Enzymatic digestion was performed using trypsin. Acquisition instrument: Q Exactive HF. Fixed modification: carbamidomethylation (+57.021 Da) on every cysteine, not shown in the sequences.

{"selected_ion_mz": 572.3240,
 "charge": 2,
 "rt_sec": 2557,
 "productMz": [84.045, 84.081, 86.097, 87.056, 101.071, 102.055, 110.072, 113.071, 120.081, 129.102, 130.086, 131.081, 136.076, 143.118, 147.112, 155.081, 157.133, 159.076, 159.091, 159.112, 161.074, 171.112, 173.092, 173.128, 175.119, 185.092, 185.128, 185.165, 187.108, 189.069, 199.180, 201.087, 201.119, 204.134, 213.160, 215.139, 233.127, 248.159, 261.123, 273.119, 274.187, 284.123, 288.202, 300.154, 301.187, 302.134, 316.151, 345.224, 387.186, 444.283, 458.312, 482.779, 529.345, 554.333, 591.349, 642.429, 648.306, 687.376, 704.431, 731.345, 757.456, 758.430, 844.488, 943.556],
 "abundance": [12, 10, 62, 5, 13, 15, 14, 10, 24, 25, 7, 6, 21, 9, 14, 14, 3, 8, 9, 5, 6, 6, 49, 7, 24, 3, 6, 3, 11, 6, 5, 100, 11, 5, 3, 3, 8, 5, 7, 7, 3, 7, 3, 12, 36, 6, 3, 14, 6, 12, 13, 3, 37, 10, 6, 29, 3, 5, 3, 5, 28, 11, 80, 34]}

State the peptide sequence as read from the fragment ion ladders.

The precursor sits at m/z 572.3240 with charge 2+, so the neutral mass is 1142.633 Da.

The y series goes from the C-terminus, and its starting value is water plus a proton (19.018):
y1 175.119: +156.101 = R
y2 274.187: +99.068 = V
y3 345.224: +71.037 = A
y4 458.312: +113.088 = L/I
y5 529.345: +71.033 = A
y6 642.429: +113.084 = L/I
y7 757.456: +115.027 = D
y8 844.488: +87.032 = S
y9 943.556: +99.068 = V
Remainder from the last y ion to MH+: 200.08 = a mass that would fit A + E

From the N-terminus, the b series, with one proton (1.007) as its origin:
b2 201.087: +200.080 = a mass that would fit A + E
b3 300.154: +99.067 = V
b4 387.186: +87.032 = S

Result: <200.080>VSDLALAVR, incomplete where a mass is shown. Each L may be isoleucine.

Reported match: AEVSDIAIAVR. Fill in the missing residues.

- AE: calculated 200.080, observed 200.080
The whole peptide comes to 1142.630 Da, against 1142.633 measured.

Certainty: secure
Assigned peaks: 84.045 immonium E-H2O | 86.097 immonium L/I | 102.055 immonium E | 143.118 internal-AV-CO | 157.133 internal-IA-CO | 159.112 internal-VS-CO | 171.112 internal-AV | 173.092 a2 | 175.119 y1 | 185.128 internal-IA | 187.108 internal-VS | 201.087 b2 | 274.187 y2 | 284.123 internal-VSD-H2O | 300.154 b3 | 302.134 internal-VSD | 316.151 internal-EVS | 345.224 y3 | 387.186 b4 | 458.312 y4 | 529.345 y5 | 642.429 y6 | 757.456 y7 | 844.488 y8 | 943.556 y9